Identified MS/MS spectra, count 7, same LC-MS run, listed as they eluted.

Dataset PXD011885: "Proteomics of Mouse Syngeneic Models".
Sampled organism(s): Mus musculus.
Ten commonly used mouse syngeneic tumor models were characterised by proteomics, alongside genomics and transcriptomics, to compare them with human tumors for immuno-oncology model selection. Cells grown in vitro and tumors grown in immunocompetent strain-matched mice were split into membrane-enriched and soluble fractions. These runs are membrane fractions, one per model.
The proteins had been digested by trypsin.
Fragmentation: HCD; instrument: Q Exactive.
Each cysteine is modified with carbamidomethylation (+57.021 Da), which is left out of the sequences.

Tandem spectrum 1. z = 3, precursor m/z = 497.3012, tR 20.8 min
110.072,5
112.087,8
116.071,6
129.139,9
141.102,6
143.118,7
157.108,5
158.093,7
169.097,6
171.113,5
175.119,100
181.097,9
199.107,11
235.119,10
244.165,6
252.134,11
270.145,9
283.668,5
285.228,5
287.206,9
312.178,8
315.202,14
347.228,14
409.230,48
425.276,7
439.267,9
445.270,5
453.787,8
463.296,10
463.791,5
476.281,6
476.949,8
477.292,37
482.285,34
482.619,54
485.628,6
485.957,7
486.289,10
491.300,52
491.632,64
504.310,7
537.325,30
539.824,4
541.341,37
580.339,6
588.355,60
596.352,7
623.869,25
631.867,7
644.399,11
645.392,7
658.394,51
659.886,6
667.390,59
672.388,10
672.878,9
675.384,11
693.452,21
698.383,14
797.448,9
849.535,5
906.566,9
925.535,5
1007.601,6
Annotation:
  175.119 y1 +R
  906.566 y8
  453.787 y8 2+
  1007.601 y9 +T
  504.310 y9 2+
  539.824 y10 2+ +A
  658.394 b13 2+
  157.108 y1-H2O
  158.093 y1-NH3
  445.270 y8-NH3 2+
  491.300 precursor-H2O 3+
  491.632 precursor-NH3 3+
  112.087 Imm-R-NH3
Suggested sequence: LVAQATSGAKFLKR 0.90
Share of listed intensity explained: 31%
Backbone bonds with an ion: 4 of 13
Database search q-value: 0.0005
Order not shown by the fragments: L1-Q4, S7-K13

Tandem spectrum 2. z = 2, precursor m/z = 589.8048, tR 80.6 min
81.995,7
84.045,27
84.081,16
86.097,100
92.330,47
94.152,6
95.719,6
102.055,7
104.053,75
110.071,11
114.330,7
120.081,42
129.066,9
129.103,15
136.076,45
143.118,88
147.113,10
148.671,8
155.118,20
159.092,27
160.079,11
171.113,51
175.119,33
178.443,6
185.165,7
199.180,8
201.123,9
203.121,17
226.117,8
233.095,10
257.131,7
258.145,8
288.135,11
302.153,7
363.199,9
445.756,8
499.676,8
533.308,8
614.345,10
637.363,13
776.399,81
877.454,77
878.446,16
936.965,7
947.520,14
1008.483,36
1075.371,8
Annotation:
  175.119 y1 +R
  363.199 y3 +ST
  533.308 y5 +GL
  776.399 y7 +WG
  877.454 y8 +T
  171.113 b2 +AV
  302.153 b3 +M
  143.118 a2
  201.123 LS internal
  233.095 MT internal
  258.145 GLS internal
  288.135 TW internal
  86.097 Imm-L/I
  104.053 Imm-M
  159.092 Imm-W
Suggested sequence: AVMTWGGLSTR 0.99
Share of listed intensity explained: 56%
Backbone bonds with an ion: 6 of 10
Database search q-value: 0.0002
Order not shown by the fragments: A1-V2, W5-G6, G7-L8, S9-T10

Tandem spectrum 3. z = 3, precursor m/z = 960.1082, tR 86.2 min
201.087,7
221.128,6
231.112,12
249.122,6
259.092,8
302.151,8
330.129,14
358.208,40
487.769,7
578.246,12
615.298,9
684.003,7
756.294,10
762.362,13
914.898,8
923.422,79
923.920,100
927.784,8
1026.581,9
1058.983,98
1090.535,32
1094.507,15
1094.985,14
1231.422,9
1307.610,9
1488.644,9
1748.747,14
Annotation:
  358.208 y3 +PNK
  1090.535 y9
  1748.747 y15
  923.422 y16 2+ +P
  1058.983 y19 2+ +PSS
  1094.507 y20 2+ +A
  249.122 b2 +FT
  578.246 b5 +AEE
  762.362 b7 +LA
  914.898 y16-NH3 2+
  231.112 b2-H2O
  302.151 b3-H2O
  221.128 a2
  201.087 AE internal
  259.092 EE internal
  330.129 AEE internal
  923.920 y16 2+ isotope
Suggested sequence: FTAEELAPSSPPESESEPYTFSHPNK 0.90
Share of listed intensity explained: 84%
Backbone bonds with an ion: 8 of 25
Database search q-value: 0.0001
Order not shown by the fragments: F1-T2, A3-E5, P8-S10, P12-E17, P18-H23, P24-K26

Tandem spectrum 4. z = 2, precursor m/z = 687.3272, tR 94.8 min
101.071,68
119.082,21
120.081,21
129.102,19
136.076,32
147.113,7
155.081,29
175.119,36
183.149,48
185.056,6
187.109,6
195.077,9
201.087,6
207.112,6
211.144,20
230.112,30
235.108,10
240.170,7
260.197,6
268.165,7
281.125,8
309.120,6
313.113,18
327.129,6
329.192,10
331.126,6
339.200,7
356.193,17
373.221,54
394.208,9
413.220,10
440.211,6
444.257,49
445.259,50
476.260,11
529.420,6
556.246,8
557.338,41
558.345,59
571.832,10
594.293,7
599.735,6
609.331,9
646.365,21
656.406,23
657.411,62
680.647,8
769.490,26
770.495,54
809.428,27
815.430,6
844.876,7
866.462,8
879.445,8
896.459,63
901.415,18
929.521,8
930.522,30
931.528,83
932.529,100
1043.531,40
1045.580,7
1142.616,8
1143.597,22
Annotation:
  175.119 y1 +R
  329.192 y3 +GP
  476.260 y4 +F
  646.365 y6 +AV
  809.428 y7 +Y
  896.459 y8 +S
  1043.531 y9 +F
  331.126 b3 +DSQ
  185.056 b2-H2O
  313.113 b3-H2O
  101.071 Imm-Q
  120.081 Imm-F
  136.076 Imm-Y
Suggested sequence: DSQFSYAVFGPR 0.99
Share of listed intensity explained: 25%
Backbone bonds with an ion: 7 of 11
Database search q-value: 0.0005
Order not shown by the fragments: D1-Q3, A7-V8, G10-P11

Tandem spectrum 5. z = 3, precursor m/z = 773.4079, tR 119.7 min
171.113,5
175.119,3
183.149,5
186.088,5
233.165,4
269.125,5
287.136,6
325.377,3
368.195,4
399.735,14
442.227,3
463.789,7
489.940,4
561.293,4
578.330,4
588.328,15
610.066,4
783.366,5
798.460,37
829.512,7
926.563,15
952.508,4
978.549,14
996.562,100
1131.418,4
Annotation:
  175.119 y1 +R
  588.328 y4 +INW
  798.460 y6 +PI
  399.735 y6 2+
  996.562 y8 +PT
  186.088 b2 +GQ
  287.136 b3 +T
  978.549 y8-H2O
  269.125 b3-H2O
  368.195 b4-H2O
  171.113 VA internal
Suggested sequence: GQTVTFTCVATGVPTPIINWR 0.90
Share of listed intensity explained: 74%
Backbone bonds with an ion: 6 of 20
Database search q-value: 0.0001
Order not shown by the fragments: G1-Q2, V4-V13, P14-T15, P16-I17, I18-W20

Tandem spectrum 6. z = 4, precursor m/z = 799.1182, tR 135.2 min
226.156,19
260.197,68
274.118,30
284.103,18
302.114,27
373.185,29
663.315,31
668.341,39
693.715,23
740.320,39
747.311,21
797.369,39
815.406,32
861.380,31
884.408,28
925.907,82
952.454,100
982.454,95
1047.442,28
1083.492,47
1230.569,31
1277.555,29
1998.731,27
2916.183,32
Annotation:
  260.197 y2 +IK
  663.315 y6
  982.454 y9 +VGY
  740.320 y13 2+
  861.380 y15 2+ +EL
  925.907 y16 2+ +E
  302.114 b2 +DW
  952.454 b8
  1083.492 b9 +M
  1230.569 b10 +F
  284.103 b2-H2O
  274.118 a2
  226.156 PK internal
  668.341 PKPVDM internal
Suggested sequence: DWNPKPVDMFLEELAEHCVGYCGADIK 0.90
Share of listed intensity explained: 70%
Backbone bonds with an ion: 10 of 26
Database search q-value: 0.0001
Order not shown by the fragments: D1-W2, N3-D8, E13-L14, A15-C18, V19-Y21, C22-D25, I26-K27

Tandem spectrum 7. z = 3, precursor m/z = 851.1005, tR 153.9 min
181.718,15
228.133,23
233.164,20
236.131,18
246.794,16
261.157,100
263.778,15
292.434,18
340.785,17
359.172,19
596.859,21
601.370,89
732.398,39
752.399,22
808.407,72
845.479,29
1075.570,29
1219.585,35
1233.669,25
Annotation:
  732.398 y6
  845.479 y7 +L
  1075.570 y9 +TE
  1219.585 y22 2+
  261.157 b2 +LF
  601.370 b5 +VQL
  233.164 a2
  228.133 VQ internal
  359.172 LMN internal
Suggested sequence: LFVQLAGDDMEVSATELMNILNK 0.90
Share of listed intensity explained: 62%
Backbone bonds with an ion: 6 of 22
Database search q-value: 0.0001
Order not shown by the fragments: V3-L5, A6-A14, T15-E16, M18-K23